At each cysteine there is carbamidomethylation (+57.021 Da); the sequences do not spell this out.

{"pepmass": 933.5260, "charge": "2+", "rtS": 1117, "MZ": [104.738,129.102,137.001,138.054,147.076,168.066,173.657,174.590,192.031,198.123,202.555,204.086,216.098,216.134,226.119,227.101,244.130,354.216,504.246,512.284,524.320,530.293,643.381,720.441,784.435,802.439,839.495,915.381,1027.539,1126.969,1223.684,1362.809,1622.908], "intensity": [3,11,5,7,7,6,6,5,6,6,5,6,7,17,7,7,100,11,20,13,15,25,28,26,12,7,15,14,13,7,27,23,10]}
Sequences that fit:
1. SQSKVLPVPQKAVPYPQ (confidence 0.99)
Modified residues: none; Chemical formula: C86H140N22O24; Calculated mass: 1865.0411 Da; Precursor mass error: -1.9 ppm; Intensity explained: 75%; Backbone bonds with an ion: 8 of 16; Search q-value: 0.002; Protein match: Beta-casein (CSN2, P02666); Organism: Bos taurus; Observed mass: 1865.037 Da; Cleavage: one end was not made by the enzyme; Stretches of unproven order: S1-Q2, S3-V5, P7-V8, P9-Q10, K11-V13, P14-Y15
Ions assigned: y1+ +Q = 147.076; y2+ +P = 244.130; y4+ +PY = 504.246; y7+ +KAV = 802.439; y9+ +PQ = 1027.539; y11+ +PV = 1223.684; b2+ +SQ = 216.098; b5+ +SKV = 530.293; b6+ +L = 643.381; b8+ +PV = 839.495; b13+ = 1362.809; b15+ +PY = 1622.908; y2-H2O+ = 226.119; y2-NH3+ = 227.101; b5-H2O+ = 512.284; internal-SK-H2O = 198.123; internal-SK = 216.134; internal-PQK = 354.216; internal-PQKAV = 524.320

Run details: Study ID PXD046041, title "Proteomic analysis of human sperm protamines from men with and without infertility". This sample is of Homo sapiens origin. Sample details: material: sperm; extract: acid-extracted protamines, gel bands of protamine 1 and 2. Enzymatic digestion was performed using chymotrypsin. Which instrument? Orbitrap Fusion Lumos.